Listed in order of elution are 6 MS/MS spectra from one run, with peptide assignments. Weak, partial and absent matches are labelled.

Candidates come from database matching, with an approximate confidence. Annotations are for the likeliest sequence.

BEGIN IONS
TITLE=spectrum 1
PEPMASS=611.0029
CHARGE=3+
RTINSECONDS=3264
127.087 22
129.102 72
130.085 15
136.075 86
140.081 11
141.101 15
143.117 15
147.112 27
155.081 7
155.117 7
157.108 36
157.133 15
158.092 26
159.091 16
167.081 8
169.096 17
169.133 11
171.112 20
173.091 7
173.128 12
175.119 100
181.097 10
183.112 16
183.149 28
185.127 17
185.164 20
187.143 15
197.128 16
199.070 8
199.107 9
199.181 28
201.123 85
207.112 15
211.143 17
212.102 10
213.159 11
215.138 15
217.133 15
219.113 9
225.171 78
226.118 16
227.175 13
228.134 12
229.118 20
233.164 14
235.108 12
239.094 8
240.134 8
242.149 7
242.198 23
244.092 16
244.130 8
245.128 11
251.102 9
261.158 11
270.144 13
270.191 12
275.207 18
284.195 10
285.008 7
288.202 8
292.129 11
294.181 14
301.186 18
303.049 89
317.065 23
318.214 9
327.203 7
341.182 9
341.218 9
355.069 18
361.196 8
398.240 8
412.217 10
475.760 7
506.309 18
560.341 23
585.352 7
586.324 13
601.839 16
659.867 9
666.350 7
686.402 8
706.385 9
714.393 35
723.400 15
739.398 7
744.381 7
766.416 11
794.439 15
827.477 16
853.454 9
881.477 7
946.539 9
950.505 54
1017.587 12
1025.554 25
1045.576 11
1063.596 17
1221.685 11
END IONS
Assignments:
mz,ion
147.112,y1 +K
275.207,y2 +K
560.341,y5 +GLD
723.400,y6 +Y
794.439,y7 +A
171.112,b1 +[+57.0215]-I
284.195,b2 +I
398.240,b3 +N
129.102,y1-H2O
130.085,y1-NH3
706.385,y6-NH3
143.117,a1
136.075,Y immonium
Rank 1: [+57.0215]-IINEPTGAAIAYGLDKK (35%)

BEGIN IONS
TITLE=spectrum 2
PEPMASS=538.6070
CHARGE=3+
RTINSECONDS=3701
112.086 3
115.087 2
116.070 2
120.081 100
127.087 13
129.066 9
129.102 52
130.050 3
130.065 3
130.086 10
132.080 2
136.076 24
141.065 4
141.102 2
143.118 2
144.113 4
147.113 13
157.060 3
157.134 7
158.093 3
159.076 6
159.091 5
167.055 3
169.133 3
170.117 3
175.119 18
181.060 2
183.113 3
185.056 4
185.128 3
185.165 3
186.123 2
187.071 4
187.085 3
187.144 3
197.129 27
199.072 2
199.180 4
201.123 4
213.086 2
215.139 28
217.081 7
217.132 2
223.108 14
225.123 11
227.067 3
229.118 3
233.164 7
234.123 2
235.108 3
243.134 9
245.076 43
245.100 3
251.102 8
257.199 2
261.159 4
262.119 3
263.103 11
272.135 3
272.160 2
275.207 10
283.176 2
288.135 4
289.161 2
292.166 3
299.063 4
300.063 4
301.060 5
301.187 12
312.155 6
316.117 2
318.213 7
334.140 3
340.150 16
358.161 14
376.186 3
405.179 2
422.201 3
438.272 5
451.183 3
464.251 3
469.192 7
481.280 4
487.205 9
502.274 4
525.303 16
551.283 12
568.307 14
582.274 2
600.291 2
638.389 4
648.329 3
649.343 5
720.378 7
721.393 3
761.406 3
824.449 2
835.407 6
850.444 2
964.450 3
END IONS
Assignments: none
Rank 1: no confident match

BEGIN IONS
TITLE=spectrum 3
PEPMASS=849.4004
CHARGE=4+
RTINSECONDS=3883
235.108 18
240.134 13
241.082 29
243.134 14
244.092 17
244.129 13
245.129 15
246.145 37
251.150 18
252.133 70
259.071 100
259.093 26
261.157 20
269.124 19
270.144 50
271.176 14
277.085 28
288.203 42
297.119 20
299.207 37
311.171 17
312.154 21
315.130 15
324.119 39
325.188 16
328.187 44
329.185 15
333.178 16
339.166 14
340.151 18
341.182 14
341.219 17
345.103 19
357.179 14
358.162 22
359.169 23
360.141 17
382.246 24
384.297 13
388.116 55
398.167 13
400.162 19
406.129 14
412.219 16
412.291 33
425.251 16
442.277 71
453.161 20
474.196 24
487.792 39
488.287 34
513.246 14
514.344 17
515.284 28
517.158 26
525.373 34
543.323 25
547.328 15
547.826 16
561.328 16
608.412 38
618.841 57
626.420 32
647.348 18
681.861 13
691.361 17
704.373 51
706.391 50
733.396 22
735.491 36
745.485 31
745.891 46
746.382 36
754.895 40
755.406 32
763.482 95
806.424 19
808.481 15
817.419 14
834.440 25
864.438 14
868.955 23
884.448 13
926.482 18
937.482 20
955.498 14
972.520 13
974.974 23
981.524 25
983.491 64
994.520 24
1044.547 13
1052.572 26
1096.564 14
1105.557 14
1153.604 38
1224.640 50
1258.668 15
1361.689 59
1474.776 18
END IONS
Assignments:
mz,ion
442.277,y4
543.323,y5 +T
706.391,y6 +Y
834.440,y7 +Q
981.524,y8 +F
1052.572,y9 +A
1153.604,y10 +T
1224.640,y11 +A
1361.689,y12 +H
1474.776,y13 +L
806.424,y14 2+ +H
937.482,y16 2+ +FD
277.085,b2 +EM[+15.9949]
406.129,b3 +E
425.251,y4-NH3
817.419,y7-NH3
259.071,b2-H2O
388.116,b3-H2O
517.158,b4-H2O
244.129,int. ATA
297.119,int. EGQ-H2O
315.130,int. EGQ
340.151,int. EEV-H2O
358.162,int. EEV
360.141,int. TEE
400.162,int. FDH
513.246,int. IFDH
Rank 1: EM[+15.9949]EEVEGQTEEVIFDHLHATAFQYTPLGR with an M+2 precursor (98%)

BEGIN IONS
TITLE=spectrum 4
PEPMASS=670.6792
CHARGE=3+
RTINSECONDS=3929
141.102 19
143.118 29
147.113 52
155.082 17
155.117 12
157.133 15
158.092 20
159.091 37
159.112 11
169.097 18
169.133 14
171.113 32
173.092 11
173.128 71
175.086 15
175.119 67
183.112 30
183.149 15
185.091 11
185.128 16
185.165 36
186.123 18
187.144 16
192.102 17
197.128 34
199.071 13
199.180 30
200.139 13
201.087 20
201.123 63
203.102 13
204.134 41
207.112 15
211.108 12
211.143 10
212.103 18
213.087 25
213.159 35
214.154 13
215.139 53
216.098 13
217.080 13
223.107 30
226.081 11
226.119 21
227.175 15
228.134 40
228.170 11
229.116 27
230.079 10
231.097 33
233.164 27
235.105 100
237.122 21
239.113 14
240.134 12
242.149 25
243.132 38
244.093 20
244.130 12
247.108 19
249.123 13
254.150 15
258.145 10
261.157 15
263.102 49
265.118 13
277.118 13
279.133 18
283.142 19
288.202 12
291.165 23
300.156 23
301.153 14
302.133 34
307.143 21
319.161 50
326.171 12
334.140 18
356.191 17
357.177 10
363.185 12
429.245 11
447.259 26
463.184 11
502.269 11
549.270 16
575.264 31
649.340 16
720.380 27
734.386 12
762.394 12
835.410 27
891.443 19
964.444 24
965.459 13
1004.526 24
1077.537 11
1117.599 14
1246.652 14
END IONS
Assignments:
mz,ion
147.113,y1 +K
204.134,y2 +G
319.161,y3 +N[+0.9840]
447.259,y4 +K
762.394,y7 +ESV
891.443,y8 +E
1004.526,y9 +L
1246.652,y11 +EI
201.123,b2 +LS
186.123,y2-H2O
301.153,y3-H2O
302.133,y3-NH3
429.245,y4-H2O
183.112,b2-H2O
173.128,a2
300.156,int. EAV
Rank 1: LSYTEAVEILEESVKN[+0.9840]GK (99%)

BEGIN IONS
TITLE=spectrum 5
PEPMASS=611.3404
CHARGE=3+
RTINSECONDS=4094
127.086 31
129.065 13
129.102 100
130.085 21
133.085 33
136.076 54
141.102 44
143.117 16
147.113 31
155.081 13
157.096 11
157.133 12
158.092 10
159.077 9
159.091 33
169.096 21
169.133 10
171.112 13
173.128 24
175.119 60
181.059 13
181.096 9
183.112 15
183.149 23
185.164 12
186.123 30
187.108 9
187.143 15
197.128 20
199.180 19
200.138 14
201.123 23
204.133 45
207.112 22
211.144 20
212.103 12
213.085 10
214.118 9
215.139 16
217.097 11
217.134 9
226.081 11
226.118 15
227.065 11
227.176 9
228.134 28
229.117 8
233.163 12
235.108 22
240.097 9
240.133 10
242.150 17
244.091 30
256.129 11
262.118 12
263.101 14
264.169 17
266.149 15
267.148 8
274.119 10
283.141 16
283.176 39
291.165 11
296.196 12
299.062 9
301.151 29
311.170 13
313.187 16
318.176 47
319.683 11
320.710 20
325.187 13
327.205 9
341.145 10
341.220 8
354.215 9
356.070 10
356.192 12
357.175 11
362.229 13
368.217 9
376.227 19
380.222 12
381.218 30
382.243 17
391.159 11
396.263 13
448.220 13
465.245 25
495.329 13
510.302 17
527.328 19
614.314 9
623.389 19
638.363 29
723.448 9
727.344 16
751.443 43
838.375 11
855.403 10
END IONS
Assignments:
mz,ion
147.113,y1 +K
204.133,y2 +G
318.176,y3 +N
465.245,y4 +F
727.344,y6 +DF
855.403,y7 +Q
157.096,b1 +[+43.0058]-I
382.243,b3 +PK
495.329,b4 +I
623.389,b5 +Q
751.443,b6 +Q
376.227,b6 2+
130.085,y1-NH3
186.123,y2-H2O
187.108,y2-NH3
301.151,y3-NH3
448.220,y4-NH3
838.375,y7-NH3
183.112,b3-NH3 2+
129.102,a1
723.448,a6
357.175,int. LQD
391.159,int. QDF
Rank 1: [+43.0058]-IPKIQQLLQDFFNGK (40%); or [+43.0058]-IPKLQQLLQDFFNGK (40%); or IPK[+43.0058]IQQLLQDFFNGK (10%)

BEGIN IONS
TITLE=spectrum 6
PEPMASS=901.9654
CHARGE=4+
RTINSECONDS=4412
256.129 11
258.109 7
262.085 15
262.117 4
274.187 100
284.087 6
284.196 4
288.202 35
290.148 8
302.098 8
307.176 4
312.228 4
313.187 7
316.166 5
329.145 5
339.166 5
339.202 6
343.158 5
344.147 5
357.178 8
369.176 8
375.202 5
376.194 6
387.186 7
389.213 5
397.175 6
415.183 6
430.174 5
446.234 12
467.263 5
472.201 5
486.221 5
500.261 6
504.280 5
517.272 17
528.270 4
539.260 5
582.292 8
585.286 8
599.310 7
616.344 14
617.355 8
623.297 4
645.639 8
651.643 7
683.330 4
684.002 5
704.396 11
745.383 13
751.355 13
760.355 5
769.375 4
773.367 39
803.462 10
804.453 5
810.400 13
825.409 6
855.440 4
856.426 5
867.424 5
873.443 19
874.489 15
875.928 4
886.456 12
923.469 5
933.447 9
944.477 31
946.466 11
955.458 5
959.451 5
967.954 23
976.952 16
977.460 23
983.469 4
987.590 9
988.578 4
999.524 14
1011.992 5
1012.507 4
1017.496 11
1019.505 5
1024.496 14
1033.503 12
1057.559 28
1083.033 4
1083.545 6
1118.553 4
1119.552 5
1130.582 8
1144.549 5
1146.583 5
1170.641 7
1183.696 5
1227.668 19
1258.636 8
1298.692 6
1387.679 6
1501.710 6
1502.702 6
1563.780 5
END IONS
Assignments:
mz,ion
274.187,y2 +VR
389.213,y3 +D
446.234,y4 +G
517.272,y5 +A
616.344,y6 +V
745.383,y7 +E
873.443,y8 +Q
944.477,y9 +A
1057.559,y10 +I
1170.641,y11 +I
1227.668,y12 +G
1298.692,y13 +A
262.085,b2 +NM[+15.9949]
769.375,b7
983.469,b9 +VD
825.409,b15 2+
875.928,b16 2+ +T
933.447,b17 2+ +D
976.952,b18 2+ +S
651.643,b18 3+
1033.503,b19 2+ +L
1083.033,b20 2+ +V
1118.553,b21 2+ +A
599.310,y6-NH3
855.440,y8-H2O
856.426,y8-NH3
430.174,b4-H2O
751.355,b7-H2O
760.355,b14-NH3 2+
867.424,b16-NH3 2+
967.954,b18-H2O 2+
1024.496,b19-H2O 2+
258.109,int. QE
284.196,int. VIA
313.187,int. IAQ
329.145,int. AQE
339.166,int. QEV-H2O
343.158,int. VAGD
357.178,int. QEV
977.460,b18 2+ isotope
Rank 1: NM[+15.9949]SVIAHVDHGK[+43.0058]STLTDSLVAAAGIIAQEVAGDVR (80%)

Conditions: The protease used was trypsin. The technique used to fragment the peptides was HCD.